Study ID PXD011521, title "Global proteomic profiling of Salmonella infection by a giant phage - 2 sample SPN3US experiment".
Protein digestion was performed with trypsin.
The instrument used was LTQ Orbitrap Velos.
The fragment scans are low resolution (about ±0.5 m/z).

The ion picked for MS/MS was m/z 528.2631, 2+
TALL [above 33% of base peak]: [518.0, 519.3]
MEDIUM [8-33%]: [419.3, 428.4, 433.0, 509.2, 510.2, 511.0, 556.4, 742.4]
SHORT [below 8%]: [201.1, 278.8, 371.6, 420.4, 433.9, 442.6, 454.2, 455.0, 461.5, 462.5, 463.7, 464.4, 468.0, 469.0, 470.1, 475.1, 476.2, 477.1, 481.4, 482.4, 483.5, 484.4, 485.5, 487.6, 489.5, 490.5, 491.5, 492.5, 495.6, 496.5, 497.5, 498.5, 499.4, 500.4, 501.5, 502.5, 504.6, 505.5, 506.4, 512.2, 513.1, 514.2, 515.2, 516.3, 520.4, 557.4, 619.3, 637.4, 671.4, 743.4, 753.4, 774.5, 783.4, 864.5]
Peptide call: EAIADHPFR
Certainty: confident
Competing matches: none
Theoretical neutral mass: 1054.5196 Da; Cleavages seen: 5 of 8; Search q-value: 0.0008; Residues whose order the peaks leave open: E1-A2, P7-R9
Peak identities: b2 = 201.1, y3 = 419.3, y3 M+1 = 420.4, y7^2 = 428.4, prec-H2O^2 = 519.3, y4 = 556.4, y4 M+1 = 557.4, b6-H2O = 619.3, b6 = 637.4, y5 = 671.4, y6 = 742.4, y6 M+1 = 743.4